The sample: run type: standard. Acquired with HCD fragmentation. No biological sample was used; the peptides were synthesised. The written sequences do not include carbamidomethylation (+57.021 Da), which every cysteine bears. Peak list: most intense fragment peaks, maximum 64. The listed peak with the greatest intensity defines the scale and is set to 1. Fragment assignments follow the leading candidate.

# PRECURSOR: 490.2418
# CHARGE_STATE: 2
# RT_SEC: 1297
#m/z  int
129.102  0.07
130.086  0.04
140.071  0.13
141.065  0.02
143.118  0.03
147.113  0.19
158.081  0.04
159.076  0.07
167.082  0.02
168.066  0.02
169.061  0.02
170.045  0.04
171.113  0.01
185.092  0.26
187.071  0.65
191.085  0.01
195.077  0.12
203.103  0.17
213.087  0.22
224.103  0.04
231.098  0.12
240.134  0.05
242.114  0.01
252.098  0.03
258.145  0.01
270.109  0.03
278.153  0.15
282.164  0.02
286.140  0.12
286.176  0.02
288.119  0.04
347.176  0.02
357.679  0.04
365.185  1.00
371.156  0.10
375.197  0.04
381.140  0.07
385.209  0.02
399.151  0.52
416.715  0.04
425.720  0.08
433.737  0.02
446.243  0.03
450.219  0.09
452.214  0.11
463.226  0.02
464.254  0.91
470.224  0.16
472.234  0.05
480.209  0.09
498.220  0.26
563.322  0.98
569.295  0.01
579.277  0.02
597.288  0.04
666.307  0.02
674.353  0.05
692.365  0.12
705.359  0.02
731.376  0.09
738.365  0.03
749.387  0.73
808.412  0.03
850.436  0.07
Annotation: 129.102 -> y1-18 | 130.086 -> y1-17 | 141.065 -> int(TG-18) | 147.113 -> y1 | 159.076 -> int(TG) | 169.061 -> int(GE-18) | 187.071 -> int(GE) | 203.103 -> a2 | 213.087 -> b2-18 | 231.098 -> b2 | 270.109 -> b3-18 | 278.153 -> y2 | 282.164 -> y5^2+ | 286.140 -> int(GEV) | 286.176 -> int(VVS) | 288.119 -> b3 | 347.176 -> y3-18 | 365.185 -> y3 | 375.197 -> y7^2+ | 385.209 -> int(GEVV) | 399.151 -> b4-18 | 416.715 -> y8-18^2+ | 425.720 -> y8^2+ | 446.243 -> y4-18 | 464.254 -> y4 | 498.220 -> b5-18 | 563.322 -> y5 | 597.288 -> b6-18 | 674.353 -> y6-18 | 692.365 -> y6 | 731.376 -> y7-18 | 749.387 -> y7 | 850.436 -> y8
Call: ETGEVVSMK
ID confidence: high
Not ruled out: none
Modifications: none
Molecular formula: C40H70N10O16S
Calculated monoisotopic mass: 978.4692 Da
Error: -0.2 ppm
Matched intensity: 80%
Cleavages seen: 8 of 8